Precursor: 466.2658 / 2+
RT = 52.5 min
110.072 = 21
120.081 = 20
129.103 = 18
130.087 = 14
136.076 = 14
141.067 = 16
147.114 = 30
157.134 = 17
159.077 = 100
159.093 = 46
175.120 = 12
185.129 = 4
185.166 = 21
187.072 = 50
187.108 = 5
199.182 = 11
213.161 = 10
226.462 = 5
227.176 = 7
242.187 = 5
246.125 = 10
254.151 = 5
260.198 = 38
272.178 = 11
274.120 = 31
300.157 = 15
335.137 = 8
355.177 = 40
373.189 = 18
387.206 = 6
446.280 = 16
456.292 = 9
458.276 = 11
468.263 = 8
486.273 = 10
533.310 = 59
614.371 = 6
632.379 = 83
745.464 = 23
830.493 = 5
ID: DAIVSWIK (99%)
Formula: C44H70N10O12; Calculated mass: 930.5175 Da; Backbone bonds with an ion: 6 of 7; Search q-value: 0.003; Measured neutral mass: 930.517 Da
Fragment annotation: 129.103 [y1-H2O], 130.087 [y1-NH3], 147.114 [y1], 157.134 [AI-CO internal], 159.077 [a2], 159.093 [immonium W], 185.129 [AI internal], 185.166 [IV-CO internal], 187.072 [b2], 187.108 [VS internal], 213.161 [IV internal], 242.187 [y2-H2O], 246.125 [SW-CO internal], 260.198 [y2], 274.120 [SW internal], 300.157 [b3], 355.177 [VSW-H2O internal], 373.189 [VSW internal], 387.206 [SWI internal], 446.280 [y3], 486.273 [IVSW internal], 533.310 [y4], 614.371 [y5-H2O], 632.379 [y5], 745.464 [y6]

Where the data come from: The digest was prepared with trypsin. Fragmented using HCD.